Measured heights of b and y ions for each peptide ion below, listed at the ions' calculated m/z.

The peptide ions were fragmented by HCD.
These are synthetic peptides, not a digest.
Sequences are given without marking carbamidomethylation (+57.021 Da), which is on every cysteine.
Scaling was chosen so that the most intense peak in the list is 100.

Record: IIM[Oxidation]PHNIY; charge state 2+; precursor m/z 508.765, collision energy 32
182.081 36 y1
227.175 61 b2
295.165 6 y2
361.686 27 b6++
374.211 23 b3
409.208 5 y3
452.223 6 y7++
546.267 100 y4
608.323 6 b5
643.320 78 y5
722.365 42 b6
790.355 39 y6
835.449 5 b7
903.439 25 y7

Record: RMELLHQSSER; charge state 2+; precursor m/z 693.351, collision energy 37
175.119 100 y1
304.162 6 y2
372.175 11 y6++
390.713 28 b6++
391.194 6 y3
417.191 28 b3
454.742 28 b7++
478.226 17 y4
498.258 11 b8++
530.276 17 b4
606.284 33 y5
643.360 50 b5
743.343 39 y6
780.419 39 b6
856.427 22 y7
908.477 11 b7
969.511 33 y8
1082.541 11 b9
1098.554 22 y9
1211.584 28 b10
1229.594 50 y10

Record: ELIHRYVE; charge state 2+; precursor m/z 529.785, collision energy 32
148.060 12 y1
243.134 29 b2
247.129 3 y2
325.193 5 b5++
352.180 44 y5++
406.724 13 b6++
408.722 25 y6++
456.259 8 b7++
465.264 7 y7++
493.277 1 b4
566.293 34 y4
649.378 7 b5
703.352 100 y5
812.441 5 b6
816.436 57 y6
911.510 3 b7
929.520 3 y7

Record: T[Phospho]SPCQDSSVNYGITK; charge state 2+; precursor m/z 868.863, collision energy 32
147.113 9 y1
248.160 33 y2
361.245 5 y3
418.266 19 y4
581.329 13 y5
686.314 8 y12++
695.372 23 y6
734.840 100 y13++
778.357 13 y14++
794.441 8 y7
881.473 14 y8
968.505 26 y9
1083.532 30 y10
1211.590 27 y11
1371.621 47 y12
1468.674 7 y13
1555.706 3 y14

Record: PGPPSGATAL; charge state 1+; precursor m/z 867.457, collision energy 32
155.081 10 b2
252.134 7 b3
436.219 9 b5
493.241 8 b6
564.278 22 b7
616.330 10 y7
713.383 100 y8
736.362 9 b9
770.404 11 y9

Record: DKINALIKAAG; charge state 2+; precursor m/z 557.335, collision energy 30
147.076 15 y2
218.114 19 y3
244.129 100 b2
328.192 2 b6++
346.208 73 y4
357.213 70 b3
435.774 2 y9++
448.782 3 b8++
459.293 33 y5
471.256 12 b4
484.300 57 b9++
499.821 29 y10++
519.819 41 b10++
542.293 19 b5
572.377 26 y6
643.414 24 y7
655.377 28 b6
757.457 64 y8
768.461 43 b7
870.541 42 y9
896.556 11 b8
967.594 7 b9

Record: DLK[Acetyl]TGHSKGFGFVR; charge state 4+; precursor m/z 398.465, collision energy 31
175.119 29 y1
211.132 5 y3++
229.118 7 b2
274.187 32 y2
313.176 3 y5++
341.687 3 y6++
345.523 19 y9+++
364.530 13 y10+++
399.224 7 b3
405.735 6 y7++
421.256 21 y3
449.251 24 y8++
454.914 45 y12+++
455.243 32 b8++
478.277 81 y4
500.271 2 b4
517.780 32 y9++
546.291 38 y10++
557.293 2 b5
596.815 55 y11++
625.346 25 y5
681.867 6 y12++
682.367 100 y6
810.462 23 y7
897.494 37 y8

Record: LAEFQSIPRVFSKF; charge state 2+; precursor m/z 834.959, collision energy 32
166.086 1 y1
185.128 65 b2
294.181 17 y2
314.171 60 b3
381.213 9 y3
461.239 11 b4
528.282 4 y4
589.298 7 b5
604.843 3 y10++
627.350 2 y5
676.330 6 b6
678.377 9 y11++
742.898 8 y12++
778.417 7 y13++
783.451 6 y6
789.414 2 b7
880.504 100 y7
993.588 18 y8
1042.568 2 b9
1080.620 59 y9
1141.636 4 b10
1208.679 36 y10
1288.705 8 b11
1355.747 17 y11
1375.737 7 b12
1484.790 5 y12

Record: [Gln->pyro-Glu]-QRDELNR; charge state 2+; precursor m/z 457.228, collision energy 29
175.119 100 y1
256.609 2 b4++
268.140 41 b2
289.162 48 y2
383.167 40 b3
402.246 57 y3
512.210 28 b4
531.289 26 y4
625.294 18 b5
646.315 28 y5
739.337 30 b6

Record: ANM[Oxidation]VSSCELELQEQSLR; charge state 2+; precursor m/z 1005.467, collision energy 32
175.119 17 y1
186.087 22 b2
288.203 8 y2
333.123 100 b3
375.235 21 y3
432.191 15 b4
503.294 25 y4
519.223 6 b5
606.255 2 b6
632.336 32 y5
760.395 39 y6
766.286 2 b7
873.479 49 y7
895.328 2 b8
1002.521 41 y8
1008.412 1 b9
1115.605 31 y9
1244.648 22 y10
1404.679 25 y11
1491.711 37 y12
1578.743 68 y13
1677.811 16 y14

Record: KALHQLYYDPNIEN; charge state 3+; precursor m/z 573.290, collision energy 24
133.061 52 y1
200.139 1 b2
262.103 14 y2
313.223 1 b3
375.187 2 y3
509.279 3 b8++
566.793 25 b9++
615.319 10 b10++
672.341 100 b11++
691.425 3 b6
728.883 44 b12++
793.404 33 b13++
854.488 2 b7
1017.552 6 b8
1132.579 12 b9
1343.674 2 b11

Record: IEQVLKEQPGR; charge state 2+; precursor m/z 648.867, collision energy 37
175.119 9 y1
232.140 2 y2
243.134 31 b2
329.193 34 y3
357.698 8 y6++
371.193 59 b3
414.240 6 y7++
457.252 31 y4
463.775 5 y8++
470.261 15 b4
527.804 12 y9++
586.294 55 y5
592.325 17 y10++
714.389 75 y6
827.473 100 y7
840.483 3 b7
926.542 44 y8
968.541 2 b8
1054.600 25 y9
1183.643 6 y10

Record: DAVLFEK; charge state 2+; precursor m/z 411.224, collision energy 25
147.113 9 y1
187.071 61 b2
276.155 17 y2
286.140 19 b3
318.192 8 y5++
399.224 2 b4
423.224 43 y3
536.308 100 y4
635.376 94 y5
706.413 3 y6